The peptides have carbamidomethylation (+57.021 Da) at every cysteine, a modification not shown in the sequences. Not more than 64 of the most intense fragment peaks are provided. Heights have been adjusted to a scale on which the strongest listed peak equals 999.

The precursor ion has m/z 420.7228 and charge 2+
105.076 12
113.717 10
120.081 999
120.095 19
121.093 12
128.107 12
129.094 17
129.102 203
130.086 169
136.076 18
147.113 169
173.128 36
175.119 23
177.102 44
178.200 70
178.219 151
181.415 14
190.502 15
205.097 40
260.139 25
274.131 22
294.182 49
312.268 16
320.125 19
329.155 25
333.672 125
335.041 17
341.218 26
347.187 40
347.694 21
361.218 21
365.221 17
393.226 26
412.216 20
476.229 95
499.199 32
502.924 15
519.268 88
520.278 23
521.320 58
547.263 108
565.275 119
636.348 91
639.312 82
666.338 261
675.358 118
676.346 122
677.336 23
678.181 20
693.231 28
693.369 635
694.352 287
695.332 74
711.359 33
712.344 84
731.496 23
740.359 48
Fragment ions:
| m/z | ion |
|---|---|
| 120.081 | imm(F) |
| 129.102 | y1-H2O |
| 130.086 | y1-NH3 |
| 147.113 | y1 |
| 177.102 | a2 |
| 205.097 | b2 |
| 294.182 | y2 |
| 320.125 | b3 |
| 329.155 | int GDR |
| 347.187 | y6++ |
| 365.221 | y3 |
| 476.229 | b4 |
| 519.268 | a5 |
| 521.320 | y4 |
| 547.263 | b5 |
| 636.348 | y5 |
| 675.358 | y6-H2O |
| 676.346 | y6-NH3 |
| 693.369 | y6 |
Suggested sequence: FGDRAFK (confidence 99%)
Modifications: none
Elemental formula: C39H57N11O10
Calculated mass: 839.4290 Da
Bonds covered: 6 of 6
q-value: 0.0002
Neutral mass: 839.431 Da
Order not fixed by the main ion series: none

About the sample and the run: Material from Macaca mulatta was analysed. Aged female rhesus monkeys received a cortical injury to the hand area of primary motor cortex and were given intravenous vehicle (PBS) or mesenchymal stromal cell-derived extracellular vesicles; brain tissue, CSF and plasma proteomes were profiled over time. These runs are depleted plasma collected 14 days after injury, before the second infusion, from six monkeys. Experimental condition: material: depleted plasma; health: cortical injury of primary motor cortex; time: 14 days after injury (before second infusion). Peptides were generated by digestion with trypsin. Instrument: Orbitrap Fusion Lumos, HCD.